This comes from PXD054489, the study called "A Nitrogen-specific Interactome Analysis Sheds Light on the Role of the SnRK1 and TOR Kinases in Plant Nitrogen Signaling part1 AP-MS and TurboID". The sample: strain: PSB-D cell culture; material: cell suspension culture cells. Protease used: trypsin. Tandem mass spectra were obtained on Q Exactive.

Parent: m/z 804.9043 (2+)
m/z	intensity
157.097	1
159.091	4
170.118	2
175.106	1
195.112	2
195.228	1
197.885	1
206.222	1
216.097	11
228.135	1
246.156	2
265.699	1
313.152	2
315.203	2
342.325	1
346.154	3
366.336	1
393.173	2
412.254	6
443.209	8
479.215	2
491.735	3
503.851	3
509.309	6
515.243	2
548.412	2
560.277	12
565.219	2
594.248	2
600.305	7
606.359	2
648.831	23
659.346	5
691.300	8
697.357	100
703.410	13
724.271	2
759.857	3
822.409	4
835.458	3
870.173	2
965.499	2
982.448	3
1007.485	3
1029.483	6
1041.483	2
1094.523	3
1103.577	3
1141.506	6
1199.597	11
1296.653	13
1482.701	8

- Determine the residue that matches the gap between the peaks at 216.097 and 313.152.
  Measured gap 97.055 versus residue mass 97.053: a match to proline (P).

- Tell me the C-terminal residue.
  Lysine, K.

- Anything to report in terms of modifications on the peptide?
  No, none to report.

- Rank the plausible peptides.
  #1 TNPPPHMMPPPPPAK	near certain

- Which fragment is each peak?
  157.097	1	?
159.091	4	?
170.118	2	?
175.106	1	?
195.112	2	internal PP
195.228	1	?
197.885	1	?
206.222	1	?
216.097	11	b2
228.135	1	?
246.156	2	?
265.699	1	?
313.152	2	b3
315.203	2	y3
342.325	1	?
346.154	3	?
366.336	1	?
393.173	2	b4-NH3
412.254	6	y4
443.209	8	?
479.215	2	?
491.735	3	?
503.851	3	?
509.309	6	y5
515.243	2	?
548.412	2	?
560.277	12	?
565.219	2	?
594.248	2	internal PPHMM
600.305	7	y11²⁺
606.359	2	y6
648.831	23	y12²⁺
659.346	5	?
691.300	8	internal PPPHMM
697.357	100	y13²⁺
703.410	13	y7
724.271	2	?
759.857	3	?
822.409	4	?
835.458	3	?
870.173	2	?
965.499	2	y9
982.448	3	?
1007.485	3	?
1029.483	6	?
1041.483	2	?
1094.523	3	?
1103.577	3	?
1141.506	6	?
1199.597	11	y11
1296.653	13	y12
1482.701	8	?